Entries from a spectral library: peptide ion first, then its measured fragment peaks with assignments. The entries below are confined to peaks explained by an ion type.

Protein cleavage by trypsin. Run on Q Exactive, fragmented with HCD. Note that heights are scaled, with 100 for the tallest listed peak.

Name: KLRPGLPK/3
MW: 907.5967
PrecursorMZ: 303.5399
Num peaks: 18
70.0659 55 imm P
84.0815 100 imm K-NH3
86.0971 31 imm L/I
101.1078 2 a(1)
129.1024 22 y(1)-H2O
130.0865 8 y(1)-NH3
147.1128 12 y(1)
226.1552 6 y(2)-H2O
244.1655 14 y(2)
268.1725 4 b(5)-NH3²⁺
297.8640 48 p-NH3³⁺
324.7126 16 b(6)-NH3²⁺
333.2257 5 b(6)²⁺
382.2467 5 y(7)-NH3²⁺
390.7581 37 y(7)²⁺
535.3363 4 b(5)-NH3
648.4180 9 b(6)-NH3
665.4418 2 b(6)
Conf.: 99%

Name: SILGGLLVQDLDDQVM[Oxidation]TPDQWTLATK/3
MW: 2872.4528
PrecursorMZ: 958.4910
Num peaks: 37
200.1394 12 int(VQ-CO)
201.1236 29 b(2)
228.1345 22 int(VQ)
244.0929 9 int(QD)
248.1607 19 y(2)
249.0903 8 int(M[Oxidation]T)
314.2071 13 b(3)
319.1977 27 y(3)
341.2181 13 int(LVQ)
343.1620 7 int(VQD)
410.2402 24 b(5)-H2O
428.2526 9 b(5)
432.2821 14 y(4)
454.3031 7 int(LLVQ)
513.3391 11 a(6)
523.3242 33 b(6)-H2O
530.2773 25 y(9)²⁺
533.3300 16 y(5)
541.3353 21 b(6)
580.8027 10 y(10)²⁺
626.4272 7 a(7)
636.4083 21 b(7)-H2O
645.3105 10 y(11)-H2O²⁺
654.4175 17 b(7)
719.4150 11 y(6)
735.4790 11 b(8)-H2O
753.4920 16 b(8)
847.4708 10 y(7)
962.5000 7 y(8)
1051.9973 7 y(18)-H2O²⁺
1059.5480 100 y(9)
1160.5945 48 y(10)
1243.6323 14 y(11)-CH4SO
1289.6201 13 y(11)-H2O
1307.6299 48 y(11)
1406.7043 13 y(12)
1467.7690 10 b(14)
Conf.: 99%

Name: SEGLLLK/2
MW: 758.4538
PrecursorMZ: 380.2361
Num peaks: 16
60.0454 34 a(1)
84.0452 7 imm E-H2O
84.0815 18 imm K-NH3
86.0972 100 imm L/I
102.0555 5 imm E
129.1025 25 y(1)-H2O
130.0865 7 y(1)-NH3
147.1129 20 y(1)
189.0872 71 a(2)
217.0821 29 b(2)
260.1968 19 y(2)
284.1968 28 int(GLL)
373.2809 6 y(3)
543.3869 53 y(5)
654.4164 5 y(6)-H2O
672.4246 8 y(6)
Conf.: 99%